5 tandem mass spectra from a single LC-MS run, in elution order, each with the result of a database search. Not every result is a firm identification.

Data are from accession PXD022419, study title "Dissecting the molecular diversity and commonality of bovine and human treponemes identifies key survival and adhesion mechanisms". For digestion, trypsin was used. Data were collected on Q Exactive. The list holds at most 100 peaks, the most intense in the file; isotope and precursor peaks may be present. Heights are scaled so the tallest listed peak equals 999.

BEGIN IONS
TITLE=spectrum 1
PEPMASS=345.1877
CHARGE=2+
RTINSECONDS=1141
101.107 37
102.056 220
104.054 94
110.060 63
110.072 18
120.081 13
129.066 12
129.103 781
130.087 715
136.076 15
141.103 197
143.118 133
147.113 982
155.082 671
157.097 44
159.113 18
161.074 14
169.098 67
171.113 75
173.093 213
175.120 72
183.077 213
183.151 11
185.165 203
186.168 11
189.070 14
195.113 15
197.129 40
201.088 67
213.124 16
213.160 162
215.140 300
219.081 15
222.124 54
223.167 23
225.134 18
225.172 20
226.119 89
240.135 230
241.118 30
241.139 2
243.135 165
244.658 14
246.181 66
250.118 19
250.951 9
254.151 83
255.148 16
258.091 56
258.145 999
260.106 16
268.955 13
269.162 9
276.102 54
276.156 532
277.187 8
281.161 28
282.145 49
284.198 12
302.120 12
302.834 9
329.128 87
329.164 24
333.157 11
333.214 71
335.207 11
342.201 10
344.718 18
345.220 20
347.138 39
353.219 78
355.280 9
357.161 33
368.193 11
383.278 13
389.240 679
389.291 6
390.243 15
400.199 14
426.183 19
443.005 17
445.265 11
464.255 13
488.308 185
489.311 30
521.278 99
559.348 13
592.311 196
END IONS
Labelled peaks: none made
Interpretation: none found

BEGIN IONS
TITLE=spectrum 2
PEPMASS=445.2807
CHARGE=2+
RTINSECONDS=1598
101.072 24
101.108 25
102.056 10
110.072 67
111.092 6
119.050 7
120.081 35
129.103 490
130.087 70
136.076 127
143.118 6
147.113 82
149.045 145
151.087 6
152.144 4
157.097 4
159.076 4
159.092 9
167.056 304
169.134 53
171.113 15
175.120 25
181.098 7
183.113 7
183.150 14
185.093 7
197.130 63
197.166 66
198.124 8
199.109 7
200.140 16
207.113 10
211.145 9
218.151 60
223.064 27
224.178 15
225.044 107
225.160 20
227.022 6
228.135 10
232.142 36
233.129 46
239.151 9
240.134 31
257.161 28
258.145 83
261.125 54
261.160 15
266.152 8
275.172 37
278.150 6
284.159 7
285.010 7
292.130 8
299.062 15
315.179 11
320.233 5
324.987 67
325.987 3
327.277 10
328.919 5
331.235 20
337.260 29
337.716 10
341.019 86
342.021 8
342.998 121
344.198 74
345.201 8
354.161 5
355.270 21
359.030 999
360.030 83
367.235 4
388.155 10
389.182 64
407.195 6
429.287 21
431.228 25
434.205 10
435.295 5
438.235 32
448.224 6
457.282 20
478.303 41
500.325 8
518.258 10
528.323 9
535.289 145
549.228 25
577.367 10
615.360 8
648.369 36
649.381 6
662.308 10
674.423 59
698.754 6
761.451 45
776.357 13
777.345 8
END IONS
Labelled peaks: 147.11 (y1+), 218.15 (y2+), 331.24 (y3+), 478.30 (y4+), 577.37 (y5+), 674.42 (y6+), 337.72 (y6++), 761.45 (y7+), 129.10 (y1-H2O+), 130.09 (y1-NH3+), 200.14 (y2-H2O+), 198.12 (b2-H2O+), 199.11 (b2-NH3+), 101.11 (a1+), 120.08 (Imm-F)
Interpretation: KSPVFLAK
Conf.: probable
Mass error: +4.0 ppm
Further peaks fit a co-eluting peptide: KLLPYQK [z=2] - 275.17 (y2+), 355.27 (b3+), 438.24 (y3+), 535.29 (y4+), 648.37 (y5+)

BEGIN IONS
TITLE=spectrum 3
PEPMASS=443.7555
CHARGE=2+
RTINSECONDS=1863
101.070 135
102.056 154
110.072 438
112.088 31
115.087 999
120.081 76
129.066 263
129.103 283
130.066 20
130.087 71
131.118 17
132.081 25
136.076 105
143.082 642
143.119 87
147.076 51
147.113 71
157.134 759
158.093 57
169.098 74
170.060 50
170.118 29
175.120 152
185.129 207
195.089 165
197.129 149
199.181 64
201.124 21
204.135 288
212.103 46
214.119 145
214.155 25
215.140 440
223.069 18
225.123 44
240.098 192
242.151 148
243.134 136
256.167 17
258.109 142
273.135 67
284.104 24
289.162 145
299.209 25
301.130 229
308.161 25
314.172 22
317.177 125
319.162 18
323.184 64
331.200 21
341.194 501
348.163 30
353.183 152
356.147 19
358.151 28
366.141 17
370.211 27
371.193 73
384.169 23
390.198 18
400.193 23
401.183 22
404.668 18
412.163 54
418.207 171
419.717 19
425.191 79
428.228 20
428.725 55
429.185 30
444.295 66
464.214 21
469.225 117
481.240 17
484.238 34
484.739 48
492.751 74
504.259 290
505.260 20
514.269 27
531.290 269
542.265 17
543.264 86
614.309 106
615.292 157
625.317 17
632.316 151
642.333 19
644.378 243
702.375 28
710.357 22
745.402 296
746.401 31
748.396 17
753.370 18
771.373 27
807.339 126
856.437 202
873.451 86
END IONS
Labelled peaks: 175.12 (y1+), 289.16 (y2+), 418.21 (y3+), 531.29 (y4+), 644.38 (y5+), 243.13 (b2+), 158.09 (y1-NH3+), 400.19 (y3-H2O+), 401.18 (y3-NH3+), 514.27 (y4-NH3+), 225.12 (b2-H2O+), 102.06 (a1+), 215.14 (a2+), 112.09 (Imm-R-NH3)
Interpretation: EIIIENR
Conf.: probable
Mass error: +5.0 ppm
Further peaks fit a co-eluting peptide: AAAIEQLQYHGK [z=3] - 143.08 (b2+), 147.11 (y1+), 204.14 (y2+), 214.12 (b3+), 341.19 (y3+), 504.26 (y4+), 632.32 (y5+), 745.40 (y6+)

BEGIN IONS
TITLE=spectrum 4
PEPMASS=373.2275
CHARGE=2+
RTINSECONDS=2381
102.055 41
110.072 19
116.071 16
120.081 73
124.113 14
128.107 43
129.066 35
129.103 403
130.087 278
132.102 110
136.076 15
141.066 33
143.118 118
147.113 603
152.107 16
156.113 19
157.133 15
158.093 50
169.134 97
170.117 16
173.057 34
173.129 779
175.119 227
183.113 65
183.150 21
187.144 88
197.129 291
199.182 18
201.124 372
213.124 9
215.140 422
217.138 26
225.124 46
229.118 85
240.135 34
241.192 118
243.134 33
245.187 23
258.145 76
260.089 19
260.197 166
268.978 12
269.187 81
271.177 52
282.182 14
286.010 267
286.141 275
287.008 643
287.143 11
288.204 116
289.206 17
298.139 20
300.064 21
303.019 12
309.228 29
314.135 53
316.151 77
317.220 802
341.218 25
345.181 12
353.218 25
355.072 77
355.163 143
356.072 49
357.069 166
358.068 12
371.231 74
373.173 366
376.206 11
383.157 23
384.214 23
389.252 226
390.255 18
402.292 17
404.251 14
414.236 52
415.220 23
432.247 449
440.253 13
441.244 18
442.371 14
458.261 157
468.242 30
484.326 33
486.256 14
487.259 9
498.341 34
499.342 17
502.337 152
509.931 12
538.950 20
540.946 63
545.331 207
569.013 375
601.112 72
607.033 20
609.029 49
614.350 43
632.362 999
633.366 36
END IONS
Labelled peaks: 147.11 (y1+), 260.20 (y2+), 317.22 (y3+), 432.25 (y4+), 545.33 (y5+), 201.12 (b2+), 486.26 (b5+), 129.10 (y1-H2O+), 130.09 (y1-NH3+), 414.24 (y4-H2O+), 415.22 (y4-NH3+), 183.11 (b2-H2O+), 468.24 (b5-H2O+), 173.13 (a2+), 458.26 (a5+), 286.14 (internal-LDG), 287.14 (internal-LDG M+1), 487.26 (b5+ M+1)
Interpretation: SILDGIK
Conf.: favoured

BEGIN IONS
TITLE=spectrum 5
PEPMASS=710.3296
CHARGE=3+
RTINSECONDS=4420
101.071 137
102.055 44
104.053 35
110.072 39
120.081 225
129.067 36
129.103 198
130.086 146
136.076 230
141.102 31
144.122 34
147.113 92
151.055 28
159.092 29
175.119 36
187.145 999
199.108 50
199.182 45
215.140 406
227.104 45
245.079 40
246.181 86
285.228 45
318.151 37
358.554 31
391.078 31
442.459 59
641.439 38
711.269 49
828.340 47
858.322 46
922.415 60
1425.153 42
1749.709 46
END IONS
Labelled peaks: none made
Interpretation: no peptide assigned